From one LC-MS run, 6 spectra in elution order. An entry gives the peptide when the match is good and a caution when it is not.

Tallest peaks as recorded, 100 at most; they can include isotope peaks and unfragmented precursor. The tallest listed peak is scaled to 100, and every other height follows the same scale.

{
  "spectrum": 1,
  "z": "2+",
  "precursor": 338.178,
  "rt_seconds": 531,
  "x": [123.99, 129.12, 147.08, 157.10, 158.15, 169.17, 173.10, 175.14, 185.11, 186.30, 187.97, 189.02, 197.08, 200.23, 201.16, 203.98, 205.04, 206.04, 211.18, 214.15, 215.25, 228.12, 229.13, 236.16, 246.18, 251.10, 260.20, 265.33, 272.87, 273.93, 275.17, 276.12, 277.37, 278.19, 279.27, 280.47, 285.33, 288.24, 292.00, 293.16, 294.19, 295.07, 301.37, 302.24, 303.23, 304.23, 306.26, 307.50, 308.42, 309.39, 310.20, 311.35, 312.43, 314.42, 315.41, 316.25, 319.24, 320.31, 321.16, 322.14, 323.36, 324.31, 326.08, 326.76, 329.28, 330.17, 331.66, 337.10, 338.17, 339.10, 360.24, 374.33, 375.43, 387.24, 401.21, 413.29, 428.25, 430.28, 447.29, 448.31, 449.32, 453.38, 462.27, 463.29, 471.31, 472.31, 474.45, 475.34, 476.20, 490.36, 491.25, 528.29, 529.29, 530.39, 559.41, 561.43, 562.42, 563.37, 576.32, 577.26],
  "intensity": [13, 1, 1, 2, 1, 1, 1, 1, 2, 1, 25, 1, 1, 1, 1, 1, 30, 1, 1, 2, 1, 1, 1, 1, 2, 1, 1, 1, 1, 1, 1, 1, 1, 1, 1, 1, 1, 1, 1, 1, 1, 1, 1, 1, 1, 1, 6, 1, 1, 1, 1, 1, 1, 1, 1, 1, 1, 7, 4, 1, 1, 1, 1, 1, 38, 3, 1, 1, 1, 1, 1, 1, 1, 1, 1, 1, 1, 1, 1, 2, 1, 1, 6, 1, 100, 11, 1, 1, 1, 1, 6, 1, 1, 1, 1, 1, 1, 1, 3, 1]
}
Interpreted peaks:
471.31 y5
205.04 b2
187.97 y4^2 or b2-17
329.28 prec-18^2
Suggested sequence: GM[Oxidation]PVAGK, 0.85
Formula: C28H50N8O9S
Monoisotopic mass: 674.3421 Da
Matched intensity: 62%
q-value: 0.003

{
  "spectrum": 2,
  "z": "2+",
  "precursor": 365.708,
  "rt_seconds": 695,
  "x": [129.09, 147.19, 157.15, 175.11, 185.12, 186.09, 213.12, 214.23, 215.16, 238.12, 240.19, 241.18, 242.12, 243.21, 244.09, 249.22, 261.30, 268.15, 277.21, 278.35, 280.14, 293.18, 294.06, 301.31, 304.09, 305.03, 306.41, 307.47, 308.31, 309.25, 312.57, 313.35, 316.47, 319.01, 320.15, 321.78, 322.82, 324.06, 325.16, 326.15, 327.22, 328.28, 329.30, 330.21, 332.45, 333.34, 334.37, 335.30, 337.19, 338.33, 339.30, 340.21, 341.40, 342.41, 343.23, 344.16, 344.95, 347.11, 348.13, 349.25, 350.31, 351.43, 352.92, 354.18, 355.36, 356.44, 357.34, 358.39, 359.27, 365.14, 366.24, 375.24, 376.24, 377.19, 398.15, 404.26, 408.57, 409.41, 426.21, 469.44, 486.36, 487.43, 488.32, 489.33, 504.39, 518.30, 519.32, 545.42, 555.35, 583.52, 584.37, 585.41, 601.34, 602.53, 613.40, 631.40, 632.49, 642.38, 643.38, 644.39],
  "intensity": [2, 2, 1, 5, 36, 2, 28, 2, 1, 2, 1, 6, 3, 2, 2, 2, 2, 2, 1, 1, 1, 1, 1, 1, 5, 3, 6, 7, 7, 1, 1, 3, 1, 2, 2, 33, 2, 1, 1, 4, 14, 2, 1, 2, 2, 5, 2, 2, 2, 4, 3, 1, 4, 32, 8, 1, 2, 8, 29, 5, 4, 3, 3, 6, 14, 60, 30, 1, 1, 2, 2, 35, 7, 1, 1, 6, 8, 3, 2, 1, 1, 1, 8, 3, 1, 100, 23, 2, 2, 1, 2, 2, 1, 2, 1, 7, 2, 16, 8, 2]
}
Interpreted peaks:
333.34 y3
404.26 y4
518.30 y5
631.40 y6
213.12 b2
327.22 b3
185.12 a2
356.44 prec-18^2
519.32 y5 M+1
632.49 y6 M+1
Suggested sequence: VINAADK, 0.75

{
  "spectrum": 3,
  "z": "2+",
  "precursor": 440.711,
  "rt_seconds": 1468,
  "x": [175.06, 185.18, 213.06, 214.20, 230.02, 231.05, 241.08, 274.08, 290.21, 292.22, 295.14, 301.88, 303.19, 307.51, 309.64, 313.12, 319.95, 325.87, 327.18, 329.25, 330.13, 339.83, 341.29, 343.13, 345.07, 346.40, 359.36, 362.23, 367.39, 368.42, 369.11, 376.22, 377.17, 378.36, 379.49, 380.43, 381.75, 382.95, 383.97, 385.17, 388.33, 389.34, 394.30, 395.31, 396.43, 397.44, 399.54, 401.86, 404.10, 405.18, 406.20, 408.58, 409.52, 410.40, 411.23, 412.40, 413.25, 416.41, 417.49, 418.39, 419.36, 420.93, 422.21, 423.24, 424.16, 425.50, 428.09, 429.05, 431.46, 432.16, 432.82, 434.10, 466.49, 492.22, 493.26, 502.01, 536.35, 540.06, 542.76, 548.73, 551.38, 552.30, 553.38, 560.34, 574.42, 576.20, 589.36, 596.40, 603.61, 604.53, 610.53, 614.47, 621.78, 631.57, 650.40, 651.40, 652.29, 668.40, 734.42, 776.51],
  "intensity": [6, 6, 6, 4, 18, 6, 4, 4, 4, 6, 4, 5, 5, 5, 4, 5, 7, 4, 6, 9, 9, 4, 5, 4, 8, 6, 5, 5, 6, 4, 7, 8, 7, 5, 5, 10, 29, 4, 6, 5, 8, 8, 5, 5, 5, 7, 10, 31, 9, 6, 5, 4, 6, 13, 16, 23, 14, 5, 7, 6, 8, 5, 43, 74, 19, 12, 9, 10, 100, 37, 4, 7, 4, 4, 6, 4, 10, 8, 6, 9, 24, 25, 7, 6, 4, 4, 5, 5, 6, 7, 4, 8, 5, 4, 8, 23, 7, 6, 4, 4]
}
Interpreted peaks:
175.06 y1
536.35 y4
651.40 y5
230.02 b2
345.07 b3
213.06 b2-17
327.18 b3-18
431.46 prec-18^2
652.29 y5 M+1
Suggested sequence: NDDVYVR, 0.35

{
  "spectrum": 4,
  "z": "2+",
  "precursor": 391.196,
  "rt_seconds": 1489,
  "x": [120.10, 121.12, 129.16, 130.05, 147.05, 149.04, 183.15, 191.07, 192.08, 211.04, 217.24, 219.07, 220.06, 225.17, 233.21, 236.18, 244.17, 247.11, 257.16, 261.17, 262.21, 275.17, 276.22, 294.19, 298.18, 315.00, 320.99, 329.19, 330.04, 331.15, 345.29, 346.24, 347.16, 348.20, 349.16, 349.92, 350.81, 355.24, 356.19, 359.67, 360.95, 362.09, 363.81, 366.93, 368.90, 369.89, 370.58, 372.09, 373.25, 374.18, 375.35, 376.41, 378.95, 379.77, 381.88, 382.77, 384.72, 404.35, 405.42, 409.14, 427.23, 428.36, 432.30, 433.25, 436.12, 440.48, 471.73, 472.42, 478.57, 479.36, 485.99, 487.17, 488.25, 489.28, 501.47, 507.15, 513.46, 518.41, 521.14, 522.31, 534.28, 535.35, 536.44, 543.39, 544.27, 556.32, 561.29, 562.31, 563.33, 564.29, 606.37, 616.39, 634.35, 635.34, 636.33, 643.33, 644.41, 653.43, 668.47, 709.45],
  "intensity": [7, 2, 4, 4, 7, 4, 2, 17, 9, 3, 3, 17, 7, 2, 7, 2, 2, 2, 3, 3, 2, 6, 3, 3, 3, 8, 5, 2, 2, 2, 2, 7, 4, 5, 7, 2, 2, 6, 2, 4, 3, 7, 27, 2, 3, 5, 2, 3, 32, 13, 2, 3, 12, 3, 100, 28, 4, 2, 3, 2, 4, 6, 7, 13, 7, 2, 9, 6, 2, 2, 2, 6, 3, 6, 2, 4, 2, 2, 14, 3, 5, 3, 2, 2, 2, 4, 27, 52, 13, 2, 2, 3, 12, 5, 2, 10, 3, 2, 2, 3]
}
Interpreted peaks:
147.05 y1
261.17 y2
433.25 y4
349.16 b3
521.14 b5
315.00 y3-17
331.15 b3-18
381.88 prec-18^2
522.31 b5 M+1
Suggested sequence: QGYTANK, 0.50

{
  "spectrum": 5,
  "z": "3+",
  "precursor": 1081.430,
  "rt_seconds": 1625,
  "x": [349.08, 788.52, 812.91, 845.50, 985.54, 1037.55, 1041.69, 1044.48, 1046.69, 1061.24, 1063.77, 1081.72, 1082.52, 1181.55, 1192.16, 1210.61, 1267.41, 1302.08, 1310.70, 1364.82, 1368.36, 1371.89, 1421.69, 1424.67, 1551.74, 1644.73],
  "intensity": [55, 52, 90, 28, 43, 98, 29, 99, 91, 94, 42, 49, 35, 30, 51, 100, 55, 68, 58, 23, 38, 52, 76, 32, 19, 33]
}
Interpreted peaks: none made
Suggested sequence: no confident match

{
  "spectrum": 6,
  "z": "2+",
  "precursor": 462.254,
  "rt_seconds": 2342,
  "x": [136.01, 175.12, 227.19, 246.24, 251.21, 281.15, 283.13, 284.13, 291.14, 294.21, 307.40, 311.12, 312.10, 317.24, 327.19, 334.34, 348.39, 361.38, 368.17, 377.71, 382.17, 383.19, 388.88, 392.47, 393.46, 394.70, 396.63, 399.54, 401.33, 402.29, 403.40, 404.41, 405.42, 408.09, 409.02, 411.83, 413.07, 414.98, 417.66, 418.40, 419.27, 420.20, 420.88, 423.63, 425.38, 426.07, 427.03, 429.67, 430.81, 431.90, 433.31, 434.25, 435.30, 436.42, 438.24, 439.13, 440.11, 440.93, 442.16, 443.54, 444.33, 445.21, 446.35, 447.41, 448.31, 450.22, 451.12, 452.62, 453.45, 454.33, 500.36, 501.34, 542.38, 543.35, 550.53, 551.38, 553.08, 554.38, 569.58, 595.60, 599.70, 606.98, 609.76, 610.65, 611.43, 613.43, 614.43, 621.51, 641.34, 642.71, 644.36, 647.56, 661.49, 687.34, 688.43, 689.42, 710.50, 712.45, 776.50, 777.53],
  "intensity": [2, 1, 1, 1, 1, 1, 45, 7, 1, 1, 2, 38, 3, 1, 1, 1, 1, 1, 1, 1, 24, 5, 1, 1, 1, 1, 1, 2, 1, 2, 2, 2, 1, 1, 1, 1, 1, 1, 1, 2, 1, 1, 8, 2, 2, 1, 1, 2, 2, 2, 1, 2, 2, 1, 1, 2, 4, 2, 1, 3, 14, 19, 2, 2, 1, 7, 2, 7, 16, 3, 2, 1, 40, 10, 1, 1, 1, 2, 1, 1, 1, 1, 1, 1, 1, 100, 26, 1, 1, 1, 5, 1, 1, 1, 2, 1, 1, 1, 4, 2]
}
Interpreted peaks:
445.21 y4
542.38 y5
613.43 y6
776.50 y7
311.12 b2
382.17 b3
283.13 a2
453.45 prec-18^2
136.01 Y immonium
383.19 b3 M+1
446.35 y4 M+1
543.35 y5 M+1
614.43 y6 M+1
Suggested sequence: FYAPANIK, 0.85
Formula: C45H66N10O11
Monoisotopic mass: 922.4913 Da
Matched intensity: 67%
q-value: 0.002

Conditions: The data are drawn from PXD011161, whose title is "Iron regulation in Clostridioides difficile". The sample under study is from Clostridioides difficile 050-P50-2011. Sample details: material: cells (cytoplasmic proteome); genotype: wild type; treatment: high iron; dose: 15 µM iron; time: exponential growth phase; medium: Clostridium difficile minimal medium (CDMM). Protein cleavage by trypsin. Run on LTQ Orbitrap Elite, fragmented with CID. Fragment masses are of low resolution, good to about 0.5 m/z.